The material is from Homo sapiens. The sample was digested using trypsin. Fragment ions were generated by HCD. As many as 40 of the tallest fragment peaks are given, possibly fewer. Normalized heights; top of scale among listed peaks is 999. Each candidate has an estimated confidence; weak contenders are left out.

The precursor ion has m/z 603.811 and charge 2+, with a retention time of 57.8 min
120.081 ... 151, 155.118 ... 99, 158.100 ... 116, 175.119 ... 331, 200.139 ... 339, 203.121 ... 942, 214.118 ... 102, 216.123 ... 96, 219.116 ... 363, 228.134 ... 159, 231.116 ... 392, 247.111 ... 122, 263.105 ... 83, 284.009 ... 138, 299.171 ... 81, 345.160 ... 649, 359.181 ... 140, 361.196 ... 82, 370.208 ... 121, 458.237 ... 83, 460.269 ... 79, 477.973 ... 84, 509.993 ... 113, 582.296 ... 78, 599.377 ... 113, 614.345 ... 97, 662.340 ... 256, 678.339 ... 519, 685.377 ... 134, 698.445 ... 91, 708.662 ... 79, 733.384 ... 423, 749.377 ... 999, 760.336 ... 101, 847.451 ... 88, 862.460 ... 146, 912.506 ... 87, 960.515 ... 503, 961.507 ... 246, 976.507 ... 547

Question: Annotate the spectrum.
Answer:
- 175.12: y1
- 361.20: y2
- 460.27: y3
- 678.34: y5
- 749.38: y6
- 862.46: y7
- 976.51: y8
- 231.12: b2
- 345.16: b3
- 458.24: b4
- 614.35: y5-CH4SO
- 685.38: y6-CH4SO
- 912.51: y8-CH4SO
- 203.12: a2
- 200.14: int(NL-CO)
- 214.12: int(VN)
- 219.12: int(M(ox)V-CO)
- 228.13: int(NL)
- 247.11: int(M(ox)V)
- 299.17: int(NLA)
- 370.21: int(NLAA)

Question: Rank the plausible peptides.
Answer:
  MVNLAAM(ox)VWR | 99%

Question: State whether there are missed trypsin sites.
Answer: The peptide contains none.